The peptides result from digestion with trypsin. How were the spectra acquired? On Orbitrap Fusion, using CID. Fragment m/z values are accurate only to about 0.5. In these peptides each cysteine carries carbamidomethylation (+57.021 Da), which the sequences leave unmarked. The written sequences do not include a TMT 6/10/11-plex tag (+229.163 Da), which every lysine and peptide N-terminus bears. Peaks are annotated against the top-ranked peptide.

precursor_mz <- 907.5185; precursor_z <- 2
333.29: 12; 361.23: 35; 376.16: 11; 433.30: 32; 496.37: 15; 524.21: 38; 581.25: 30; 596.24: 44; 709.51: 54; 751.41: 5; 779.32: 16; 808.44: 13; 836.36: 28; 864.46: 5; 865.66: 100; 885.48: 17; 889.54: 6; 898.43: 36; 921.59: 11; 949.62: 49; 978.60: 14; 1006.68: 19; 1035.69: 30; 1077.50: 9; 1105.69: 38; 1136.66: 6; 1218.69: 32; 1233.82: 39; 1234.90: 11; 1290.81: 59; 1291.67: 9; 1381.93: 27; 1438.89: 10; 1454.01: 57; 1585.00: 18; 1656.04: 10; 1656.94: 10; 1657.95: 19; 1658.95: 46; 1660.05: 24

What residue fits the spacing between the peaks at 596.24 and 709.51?
Spacing 113.27 -> leucine or isoleucine (L/I), residue mass 113.08.

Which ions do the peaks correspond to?
m/z 376.16: y1 +K
m/z 433.30: y2 +G
m/z 596.24: y3 +Y
m/z 709.51: y4 +L
m/z 808.44: y5 +V
m/z 865.66: y6 +G
m/z 978.60: y7 +I
m/z 1035.69: y8 +G
m/z 1136.66: y9 +T
m/z 1233.82: y10 +P
m/z 1290.81: y11 +G
m/z 1454.01: y12 +Y
m/z 361.23: b1 +M
m/z 524.21: b2 +Y
m/z 581.25: b3 +G
m/z 779.32: b5 +PT
m/z 836.36: b6 +G
m/z 949.62: b7 +I
m/z 1006.68: b8 +G
m/z 1105.69: b9 +V
m/z 1218.69: b10 +L
m/z 1381.93: b11 +Y
m/z 1438.89: b12 +G
m/z 333.29: a1
m/z 496.37: a2
m/z 751.41: a5
m/z 921.59: a7
m/z 898.43: parent-H2O 2+
m/z 1234.90: y10 iso1
m/z 1291.67: y11 iso1

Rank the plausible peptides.
MYGPTGIGVLYGK
Conf.: 0.99

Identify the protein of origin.
cysteine desulfurase (PAPYR_904, A0ABQ8UT33), residues 823 to 835; the same sequence is also encoded elsewhere (other genes: 1).

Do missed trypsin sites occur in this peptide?
Missed sites: 0.